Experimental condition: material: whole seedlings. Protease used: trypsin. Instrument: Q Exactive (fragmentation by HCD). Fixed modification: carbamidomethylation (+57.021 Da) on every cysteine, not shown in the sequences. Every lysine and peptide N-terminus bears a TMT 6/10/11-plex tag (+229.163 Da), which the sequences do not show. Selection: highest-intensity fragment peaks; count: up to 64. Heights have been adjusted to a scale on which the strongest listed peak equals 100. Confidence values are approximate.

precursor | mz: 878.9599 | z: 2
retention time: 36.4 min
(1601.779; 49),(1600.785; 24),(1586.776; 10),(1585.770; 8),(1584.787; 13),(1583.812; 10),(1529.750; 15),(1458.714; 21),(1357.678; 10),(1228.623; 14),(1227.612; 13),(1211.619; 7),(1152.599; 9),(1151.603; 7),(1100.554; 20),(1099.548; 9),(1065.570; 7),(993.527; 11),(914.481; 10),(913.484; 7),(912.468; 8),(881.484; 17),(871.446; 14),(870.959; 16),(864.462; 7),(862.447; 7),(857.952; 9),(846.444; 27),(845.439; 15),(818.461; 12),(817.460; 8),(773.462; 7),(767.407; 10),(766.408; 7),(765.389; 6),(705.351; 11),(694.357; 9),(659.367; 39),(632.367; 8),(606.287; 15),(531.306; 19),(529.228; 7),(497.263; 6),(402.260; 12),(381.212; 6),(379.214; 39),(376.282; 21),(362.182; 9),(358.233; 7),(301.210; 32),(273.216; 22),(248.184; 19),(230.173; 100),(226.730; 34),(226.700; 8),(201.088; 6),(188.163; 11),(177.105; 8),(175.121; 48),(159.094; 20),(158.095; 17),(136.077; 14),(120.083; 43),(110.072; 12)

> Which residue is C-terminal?
That is arginine (R).

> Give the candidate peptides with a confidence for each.
ATEQWFASVEGFR, 99%

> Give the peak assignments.
y1 at 175.121, y3 at 379.214, y6 at 694.357, y7 at 765.389, y8 at 912.468, b1 at 301.210, b2 at 402.260, b3 at 531.306, b4 at 659.367, b5 at 845.439, y1-NH3 at 158.095, y3-NH3 at 362.182, a1 at 273.216, a5 at 817.460, imm. F at 120.083, imm. W at 159.094, cleaved tag at 230.173, y8 isotope at 913.484

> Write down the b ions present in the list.
b1, b2, b3, b4 and b5.

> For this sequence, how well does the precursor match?
Error in ppm: +15.3 (calculated m/z 878.9464).